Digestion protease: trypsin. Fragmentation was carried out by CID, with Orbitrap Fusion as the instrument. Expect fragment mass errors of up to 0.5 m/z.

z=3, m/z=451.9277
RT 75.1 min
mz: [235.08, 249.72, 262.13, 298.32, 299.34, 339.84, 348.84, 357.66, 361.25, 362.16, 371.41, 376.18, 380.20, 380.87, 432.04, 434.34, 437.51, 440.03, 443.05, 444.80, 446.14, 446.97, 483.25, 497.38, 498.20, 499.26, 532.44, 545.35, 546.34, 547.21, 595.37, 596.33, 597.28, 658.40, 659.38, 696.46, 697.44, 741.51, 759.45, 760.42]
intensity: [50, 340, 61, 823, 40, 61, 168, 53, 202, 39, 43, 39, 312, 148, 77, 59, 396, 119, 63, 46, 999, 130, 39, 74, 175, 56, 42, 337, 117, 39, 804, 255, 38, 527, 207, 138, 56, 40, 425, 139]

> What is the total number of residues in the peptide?
Peptide length = 10 residues.

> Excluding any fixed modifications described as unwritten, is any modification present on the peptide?
Yes. What should be reported: a TMT 6/10/11-plex tag on the N-terminus.

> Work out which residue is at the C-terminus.
Residue: arginine (R).

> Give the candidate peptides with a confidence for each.
(tmt)-DSLITPHVSR, confident, 99%

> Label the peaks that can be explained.
262.13,y2
361.25,y3
498.20,y4
249.72,y4^2+
595.37,y5
298.32,y5^2+
696.46,y6
348.84,y6^2+
545.35,b3
658.40,b4
759.45,b5
380.20,b5^2+
497.38,b7^2+
741.51,b5-H2O
446.14,precursor-H2O^3+
362.16,y3 13C
499.26,y4 13C
546.34,b3 13C
596.33,y5 13C
659.38,b4 13C
697.44,y6 13C
760.42,b5 13C

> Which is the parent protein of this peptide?
RANBP2-like and GRIP domain-containing protein 1 (RGPD1, P0DJD0), residues 1455 to 1464; number of other genes with the same peptide: 6.

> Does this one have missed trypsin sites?
No, none.

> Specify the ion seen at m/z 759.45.
The peak at m/z 759.45 comes from b5, that is, the first 5 residues (DSLIT), charge 1+.

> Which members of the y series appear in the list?
y2, y3, y4, y5 and y6.